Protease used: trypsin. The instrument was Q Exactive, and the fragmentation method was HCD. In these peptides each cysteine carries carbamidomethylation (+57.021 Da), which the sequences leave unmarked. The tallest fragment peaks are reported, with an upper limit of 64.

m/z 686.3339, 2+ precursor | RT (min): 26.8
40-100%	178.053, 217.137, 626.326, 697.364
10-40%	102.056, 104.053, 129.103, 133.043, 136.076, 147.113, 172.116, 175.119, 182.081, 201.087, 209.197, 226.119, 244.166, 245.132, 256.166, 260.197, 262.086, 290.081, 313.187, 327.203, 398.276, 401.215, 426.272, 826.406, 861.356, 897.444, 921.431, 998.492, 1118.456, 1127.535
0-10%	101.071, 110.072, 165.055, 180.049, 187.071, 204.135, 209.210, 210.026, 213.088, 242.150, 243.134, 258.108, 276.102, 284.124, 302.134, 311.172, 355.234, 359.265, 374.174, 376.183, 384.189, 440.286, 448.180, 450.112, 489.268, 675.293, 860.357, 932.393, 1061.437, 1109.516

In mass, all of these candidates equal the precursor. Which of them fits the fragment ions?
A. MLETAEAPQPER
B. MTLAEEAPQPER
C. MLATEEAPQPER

(A)
b and y ion matches: 10 for A, 6 for B and 8 for C.

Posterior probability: 99%
Annotated peaks: 175.12: y1 | 401.22: y3 | 626.33: y5 | 697.36: y6 | 826.41: y7 | 897.44: y8 | 998.49: y9 | 1127.54: y10 | 245.13: b2 | 374.17: b3 | 384.19: y3-NH3 | 1109.52: y10-H2O | 217.14: a2 | 201.09: int. AE | 226.12: int. PQ | 243.13: int. LE | 284.12: int. ETA-H2O | 302.13: int. ETA | 101.07: immonium Q | 102.06: immonium E | 104.05: immonium M